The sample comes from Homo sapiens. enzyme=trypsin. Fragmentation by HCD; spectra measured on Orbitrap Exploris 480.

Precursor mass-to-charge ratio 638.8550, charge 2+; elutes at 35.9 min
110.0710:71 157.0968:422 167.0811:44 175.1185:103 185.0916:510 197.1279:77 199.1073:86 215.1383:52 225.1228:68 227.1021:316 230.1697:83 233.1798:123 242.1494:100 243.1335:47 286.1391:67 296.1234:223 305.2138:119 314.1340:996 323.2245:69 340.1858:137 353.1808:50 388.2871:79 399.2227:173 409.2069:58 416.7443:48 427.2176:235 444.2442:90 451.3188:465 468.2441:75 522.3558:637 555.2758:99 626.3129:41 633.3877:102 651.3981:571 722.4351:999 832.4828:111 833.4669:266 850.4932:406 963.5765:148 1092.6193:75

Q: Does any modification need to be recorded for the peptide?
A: Yes, it bears a TMTpro tag on K9.

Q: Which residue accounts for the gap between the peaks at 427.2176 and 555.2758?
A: The spacing of 128.0582 matches glutamine (Q), whose residue mass is 128.0586.

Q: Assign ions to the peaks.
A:
| m/z | ion |
|---|---|
| 157.0968 | a2 |
| 167.0811 | b2-H2O |
| 185.0916 | b2 |
| 199.1073 | internal-PE-CO |
| 215.1383 | internal-EL-CO |
| 225.1228 | internal-EL-H2O |
| 227.1021 | internal-PE |
| 242.1494 | internal-LQ |
| 243.1335 | internal-EL |
| 286.1391 | a3 |
| 296.1234 | b3-H2O |
| 305.2138 | whole tag |
| 314.1340 | b3 |
| 340.1858 | internal-PEL |
| 399.2227 | a4 |
| 409.2069 | b4-H2O |
| 416.7443 | y5-H2O 2+ |
| 427.2176 | b4 |
| 451.3188 | y1 |
| 468.2441 | internal-PELQ |
| 522.3558 | y2 |
| 555.2758 | b5 |
| 626.3129 | b6 |
| 633.3877 | y3-H2O |
| 651.3981 | y3 |
| 722.4351 | y4 |
| 832.4828 | y5-H2O |
| 833.4669 | y5-NH3 |
| 850.4932 | y5 |
| 963.5765 | y6 |
| 1092.6193 | y7 |

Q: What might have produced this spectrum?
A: SPELQAEAK(tmtpro)
Conf.: near certain, 99%

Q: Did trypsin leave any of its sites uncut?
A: None.

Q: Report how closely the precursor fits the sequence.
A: Theoretical m/z = 638.8570, thus error = -3.2 ppm.